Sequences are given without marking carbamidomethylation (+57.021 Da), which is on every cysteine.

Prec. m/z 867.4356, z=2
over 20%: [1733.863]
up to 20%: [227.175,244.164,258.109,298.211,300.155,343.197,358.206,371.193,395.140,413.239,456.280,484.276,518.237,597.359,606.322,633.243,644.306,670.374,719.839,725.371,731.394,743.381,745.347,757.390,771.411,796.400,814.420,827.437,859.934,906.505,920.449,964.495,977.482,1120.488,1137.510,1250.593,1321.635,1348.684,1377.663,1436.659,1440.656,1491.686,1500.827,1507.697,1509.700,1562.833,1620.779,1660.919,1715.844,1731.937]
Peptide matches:
1. ILADALCYAHTFNPK - confident, 99%
PTMs: only the fixed ones
Elemental formula: C79H120N20O22S
Monoisotopic mass: 1732.8607 Da
Error: -2.3 ppm
Bond coverage: 12 of 14
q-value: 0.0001
Organism: Mus musculus
Observed mass: 1732.857 Da
Specificity: one end was not made by the enzyme
Stretches of unproven order: T11-F12, P14-K15
Annotated peaks: 227.175 is b2, 244.164 is y2, 258.109 is internal ADA, 298.211 is b3, 300.155 is internal LAD, 358.206 is y3, 371.193 is internal LADA, 395.140 is internal CYA, 413.239 is b4, 456.280 is a5, 484.276 is b5, 597.359 is b6, 606.322 is y5, 725.371 is y6-18, 743.381 is y6, 745.347 is y13-18^2, 757.390 is b7, 796.400 is y7-18, 814.420 is y7, 920.449 is b8, 977.482 is y8, 1120.488 is y9-17, 1137.510 is y9, 1250.593 is y10, 1321.635 is y11, 1436.659 is y12, 1507.697 is y13, 1620.779 is y14, 1733.863 is p

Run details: Sample species: Mus musculus. Experimental condition: treatment: proximity-dependent biotinylation of Lima1 interactors; extract: anti-biotin antibody enrichment of biotinylated peptides. Proteolysis: trypsin. MS instrument: timsTOF Pro. Note that fragments of known charge are reported as if singly charged.